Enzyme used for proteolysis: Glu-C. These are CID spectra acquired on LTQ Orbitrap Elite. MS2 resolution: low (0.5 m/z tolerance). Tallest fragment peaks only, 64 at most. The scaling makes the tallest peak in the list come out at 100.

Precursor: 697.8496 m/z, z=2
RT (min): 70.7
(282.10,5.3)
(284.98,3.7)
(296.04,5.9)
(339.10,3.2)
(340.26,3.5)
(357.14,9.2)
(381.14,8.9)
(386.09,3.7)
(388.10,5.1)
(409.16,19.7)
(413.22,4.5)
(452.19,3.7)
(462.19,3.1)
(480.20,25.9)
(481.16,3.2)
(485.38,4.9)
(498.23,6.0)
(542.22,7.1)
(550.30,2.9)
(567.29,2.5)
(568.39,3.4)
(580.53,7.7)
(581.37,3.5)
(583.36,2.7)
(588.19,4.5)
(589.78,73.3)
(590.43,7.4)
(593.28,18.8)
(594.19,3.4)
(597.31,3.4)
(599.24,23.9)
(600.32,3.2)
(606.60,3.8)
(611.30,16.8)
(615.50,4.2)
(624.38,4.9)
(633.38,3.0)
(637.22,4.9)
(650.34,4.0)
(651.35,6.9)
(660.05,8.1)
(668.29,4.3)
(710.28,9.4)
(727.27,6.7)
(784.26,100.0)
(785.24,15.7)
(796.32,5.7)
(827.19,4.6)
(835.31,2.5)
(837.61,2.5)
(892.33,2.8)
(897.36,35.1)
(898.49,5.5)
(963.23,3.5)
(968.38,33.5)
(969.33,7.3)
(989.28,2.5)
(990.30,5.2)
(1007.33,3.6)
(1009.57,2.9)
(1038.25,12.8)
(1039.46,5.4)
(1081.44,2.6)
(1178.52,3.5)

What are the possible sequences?
ESPIALGQGGVTHE (firm, 99%)

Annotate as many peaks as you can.
284.98	y2
296.04	b3-H2O
386.09	y3
409.16	b4-H2O
480.20	b5-H2O
481.16	b5-H2O iso1
498.23	b5
542.22	y5
583.36	a6
589.78	y12++
593.28	b6-H2O
594.19	b6-H2O iso1
599.24	y6
600.32	y6 iso1
611.30	b6
650.34	b7-H2O
668.29	b7
710.28	y7-NH3
727.27	y7
784.26	y8
785.24	y8 iso1
796.32	b8
835.31	b9-H2O
892.33	b10-H2O
897.36	y9
898.49	y9 iso1
968.38	y10
969.33	y10 iso1
1009.57	b11
1081.44	y11
1178.52	y12

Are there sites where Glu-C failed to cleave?
No cut occurred after E1, so the count is 1.